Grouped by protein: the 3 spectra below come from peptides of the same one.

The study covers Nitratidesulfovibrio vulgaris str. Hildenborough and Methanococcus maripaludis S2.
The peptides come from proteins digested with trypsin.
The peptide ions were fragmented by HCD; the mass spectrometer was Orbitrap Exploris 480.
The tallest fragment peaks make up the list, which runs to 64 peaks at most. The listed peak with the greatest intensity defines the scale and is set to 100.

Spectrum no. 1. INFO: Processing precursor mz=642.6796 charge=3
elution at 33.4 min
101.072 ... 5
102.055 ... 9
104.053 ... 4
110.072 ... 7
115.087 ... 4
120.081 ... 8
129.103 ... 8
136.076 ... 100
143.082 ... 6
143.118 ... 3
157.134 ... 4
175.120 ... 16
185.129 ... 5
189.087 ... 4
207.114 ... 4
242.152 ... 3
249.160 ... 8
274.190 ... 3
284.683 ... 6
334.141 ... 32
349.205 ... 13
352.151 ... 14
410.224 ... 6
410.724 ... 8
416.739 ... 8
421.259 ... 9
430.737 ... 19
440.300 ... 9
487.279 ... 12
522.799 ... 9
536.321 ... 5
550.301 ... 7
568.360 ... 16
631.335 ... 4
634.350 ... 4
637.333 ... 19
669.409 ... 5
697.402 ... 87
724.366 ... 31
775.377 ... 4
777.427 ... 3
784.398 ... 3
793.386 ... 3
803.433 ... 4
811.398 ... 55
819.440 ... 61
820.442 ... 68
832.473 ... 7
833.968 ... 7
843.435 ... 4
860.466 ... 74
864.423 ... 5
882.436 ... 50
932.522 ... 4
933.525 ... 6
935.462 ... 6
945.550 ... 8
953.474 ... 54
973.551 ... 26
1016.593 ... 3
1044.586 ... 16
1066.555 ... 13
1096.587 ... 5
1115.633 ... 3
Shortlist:
1. RVALQEYLAASSSEFVR (confidence 99%)
Explained peaks:
101.07 immonium Q
102.06 immonium E
115.09 internal-AA-CO
120.08 immonium F
136.08 immonium Y
143.08 internal-AA
157.13 internal-AL-CO
175.12 y1
185.13 internal-AL
242.15 internal-LQ
274.19 y2
284.68 b5^2
349.21 b6^2
421.26 y3
430.74 b7^2
440.30 b4
487.28 b8^2
522.80 b9^2
550.30 y4
568.36 b5
637.33 y5
669.41 a6
697.40 b6
724.37 y6
793.39 y7-H2O
811.40 y7
832.47 a7
843.44 b7-NH3
860.47 b7
864.42 y8-H2O
882.44 y8
935.46 y9-H2O
945.55 a8
953.47 y9
973.55 b8
1016.59 a9
1044.59 b9
1066.56 y10
1115.63 b10
Probably mixed in: STYIPADIFTR/2 at m/z 642.34, with b2 189.09, b3 352.15, y4 536.32, y7 819.44, y8 932.52

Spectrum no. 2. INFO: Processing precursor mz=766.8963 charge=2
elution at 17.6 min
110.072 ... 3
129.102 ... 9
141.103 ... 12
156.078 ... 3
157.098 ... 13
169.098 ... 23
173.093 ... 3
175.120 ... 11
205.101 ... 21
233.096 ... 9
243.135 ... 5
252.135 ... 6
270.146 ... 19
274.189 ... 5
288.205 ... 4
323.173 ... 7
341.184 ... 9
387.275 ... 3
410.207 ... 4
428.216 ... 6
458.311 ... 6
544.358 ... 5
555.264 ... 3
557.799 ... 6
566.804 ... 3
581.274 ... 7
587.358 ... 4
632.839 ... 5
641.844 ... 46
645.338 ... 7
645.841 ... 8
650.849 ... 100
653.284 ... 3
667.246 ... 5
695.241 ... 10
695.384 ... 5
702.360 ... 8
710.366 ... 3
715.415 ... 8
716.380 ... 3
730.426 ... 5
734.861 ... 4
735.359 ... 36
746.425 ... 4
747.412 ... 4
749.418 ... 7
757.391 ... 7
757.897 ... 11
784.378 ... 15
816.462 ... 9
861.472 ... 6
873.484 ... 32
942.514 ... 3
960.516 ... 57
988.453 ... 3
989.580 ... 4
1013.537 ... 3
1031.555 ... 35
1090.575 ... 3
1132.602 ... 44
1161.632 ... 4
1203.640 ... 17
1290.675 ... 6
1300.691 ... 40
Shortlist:
1. TMPATASGTQEAIVR (confidence 99%)
Explained peaks:
141.10 internal-PA-CO
169.10 internal-PA
173.09 internal-AT
175.12 y1
205.10 a2
233.10 b2
252.14 internal-PAT-H2O
270.15 internal-PAT
274.19 y2
341.18 internal-PATA
387.28 y3
428.22 internal-PATAS
458.31 y4
555.26 b6-H2O
557.80 y11-H2O^2
566.80 y11^2
587.36 y5
641.84 y13-H2O^2
650.85 y13^2
715.42 y6
757.90 parent-H2O^2
816.46 y7
873.48 y8
942.51 y9-H2O
960.52 y9
1013.54 y10-H2O
1031.56 y10
1132.60 y11
1203.64 y12
1300.69 y13

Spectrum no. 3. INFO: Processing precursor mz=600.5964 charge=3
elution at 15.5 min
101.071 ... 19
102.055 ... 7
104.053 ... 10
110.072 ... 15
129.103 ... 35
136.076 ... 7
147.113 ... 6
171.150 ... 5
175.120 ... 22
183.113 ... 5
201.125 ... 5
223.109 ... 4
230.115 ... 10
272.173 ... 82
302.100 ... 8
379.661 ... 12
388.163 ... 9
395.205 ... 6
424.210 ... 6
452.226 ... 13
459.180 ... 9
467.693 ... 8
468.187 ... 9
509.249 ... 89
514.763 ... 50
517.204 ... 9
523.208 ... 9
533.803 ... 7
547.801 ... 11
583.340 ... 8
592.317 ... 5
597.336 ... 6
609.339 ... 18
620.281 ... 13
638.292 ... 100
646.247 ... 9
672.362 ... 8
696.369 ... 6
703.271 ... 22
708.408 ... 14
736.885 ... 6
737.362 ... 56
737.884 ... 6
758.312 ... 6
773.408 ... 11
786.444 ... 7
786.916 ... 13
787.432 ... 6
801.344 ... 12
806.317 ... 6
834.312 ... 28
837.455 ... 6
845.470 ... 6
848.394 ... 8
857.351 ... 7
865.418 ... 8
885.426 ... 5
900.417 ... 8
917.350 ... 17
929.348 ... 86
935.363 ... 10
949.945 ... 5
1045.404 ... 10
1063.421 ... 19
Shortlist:
1. SYHEEGMTQVEGGGYR (confidence 99%)
Explained peaks:
101.07 immonium Q
102.06 immonium E
104.05 immonium M
110.07 immonium H
136.08 immonium Y
175.12 y1
223.11 a2
230.12 internal-TQ
388.16 b3
395.21 y3
424.21 y8-H2O^2
452.23 y4
459.18 b8-H2O^2
468.19 b8^2
509.25 y5
517.20 b4
523.21 b9-H2O^2
620.28 y6-H2O
638.29 y6
646.25 b5
703.27 b6
737.36 y7
806.32 a7
834.31 b7
848.39 y8-NH3
865.42 y8
917.35 b8-H2O
935.36 b8
1045.40 b9-H2O
1063.42 b9

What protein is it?
Lipoprotein, putative (DVU_1366, Q72CB7, Nitratidesulfovibrio vulgaris).

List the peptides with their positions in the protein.
RVALQEYLAASSSEFVR (75-91), SYHEEGMTQVEGGGYR (92-107), TMPATASGTQEAIVR (214-228).

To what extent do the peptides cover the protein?
Covered residues: 48/301 (16%).